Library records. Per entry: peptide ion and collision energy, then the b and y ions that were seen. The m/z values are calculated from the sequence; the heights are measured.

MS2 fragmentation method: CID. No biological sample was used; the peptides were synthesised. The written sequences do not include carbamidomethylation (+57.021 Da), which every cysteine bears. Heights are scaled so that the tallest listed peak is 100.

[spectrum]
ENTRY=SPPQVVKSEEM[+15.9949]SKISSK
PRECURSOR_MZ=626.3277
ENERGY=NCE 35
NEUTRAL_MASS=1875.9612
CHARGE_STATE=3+
185.092(3) <b2>; 217.634(1) <y4++>; 234.145(1) <y2>; 281.682(1) <y5++>; 282.145(1) <b3>
321.177(2) <y3>; 325.198(1) <y6++>; 398.715(1) <y7++>; 410.203(1) <b4>; 412.237(5) <b8++>
434.261(1) <y4>; 463.237(2) <y8++>; 476.759(1) <b9++>; 509.272(3) <b5>; 527.758(4) <y9++>
541.280(1) <b10++>; 562.356(2) <y5>; 571.274(3) <y10++>; 608.340(14) <b6>; 635.321(1) <y11++>
649.388(2) <y6>; 658.314(1) <b12++>; 684.856(7) <y12++>; 722.361(2) <b13++>; 734.390(7) <y13++>
736.435(2) <b7>; 778.903(1) <b14++>; 796.423(1) <y7>; 798.419(9) <y14++>; 822.419(3) <b15++>
823.467(9) <b8>; 846.945(100) <y15++>; 865.935(3) <b16++>; 895.472(1) <y16++>; 925.466(1) <y8>
952.510(1) <b9>; 1054.509(1) <y9>; 1081.552(1) <b10>; 1141.541(1) <y10>; 1228.588(1) <b11>
1315.620(1) <b12>; 1368.704(1) <y12>; 1467.772(1) <y13>

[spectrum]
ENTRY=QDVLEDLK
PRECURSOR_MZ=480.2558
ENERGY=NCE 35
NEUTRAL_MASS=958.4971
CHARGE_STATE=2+
147.113(3) <y1>; 244.093(9) <b2>; 252.637(1) <y4++>; 260.197(56) <y2>; 309.179(1) <y5++>
343.161(10) <b3>; 358.713(10) <y6++>; 375.224(65) <y3>; 416.227(1) <y7++>; 456.245(3) <b4>
504.266(100) <y4>; 585.288(2) <b5>; 617.350(65) <y5>; 700.315(29) <b6>; 716.419(20) <y6>
813.399(2) <b7>; 831.446(3) <y7>

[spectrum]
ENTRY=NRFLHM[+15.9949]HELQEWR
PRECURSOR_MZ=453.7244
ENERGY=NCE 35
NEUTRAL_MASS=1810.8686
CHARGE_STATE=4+
136.079(1) <b2++>; 175.119(10) <y1>; 181.103(3) <y2++>; 223.459(1) <b5+++>; 245.624(1) <y3++>
266.156(1) <b4++>; 271.151(2) <b2>; 272.471(1) <b6+++>; 309.653(5) <y4++>; 318.157(4) <b7+++>
333.167(1) <y7+++>; 334.685(11) <b5++>; 361.171(100) <b8+++>; 361.198(100) <y2>; 366.195(9) <y5++>
382.178(37) <y8+++>; 398.866(77) <b9+++>; 408.203(2) <b6++>; 418.220(7) <b3>; 427.865(10) <y9+++>
441.552(87) <b10+++>; 465.559(1) <y10+++>; 476.732(30) <b7++>; 484.566(29) <b11+++>; 490.241(76) <y3>
499.246(2) <y7++>; 531.304(11) <b4>; 541.253(95) <b8++>; 572.764(12) <y8++>; 597.795(64) <b9++>
618.299(66) <y4>; 641.293(4) <y9++>; 661.825(21) <b10++>; 668.363(3) <b5>; 726.346(3) <b11++>
731.383(7) <y5>; 815.398(2) <b6>; 819.386(1) <b12++>; 860.426(1) <y6>; 997.485(1) <y7>

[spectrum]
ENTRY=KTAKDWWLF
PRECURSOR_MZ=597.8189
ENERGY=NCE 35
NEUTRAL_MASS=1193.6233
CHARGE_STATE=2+
166.086(1) <y1>; 215.145(1) <b4++>; 230.150(1) <b2>; 279.170(11) <y2>; 301.187(3) <b3>
365.698(1) <b6++>; 429.282(7) <b4>; 447.729(1) <y6++>; 458.737(5) <b7++>; 465.250(2) <y3>
483.248(2) <y7++>; 515.279(100) <b8++>; 533.771(1) <y8++>; 544.309(8) <b5>; 651.329(4) <y4>
730.388(12) <b6>; 766.356(1) <y5>; 894.451(2) <y6>; 916.468(22) <b7>; 965.488(7) <y7>
1029.552(9) <b8>; 1066.536(23) <y8>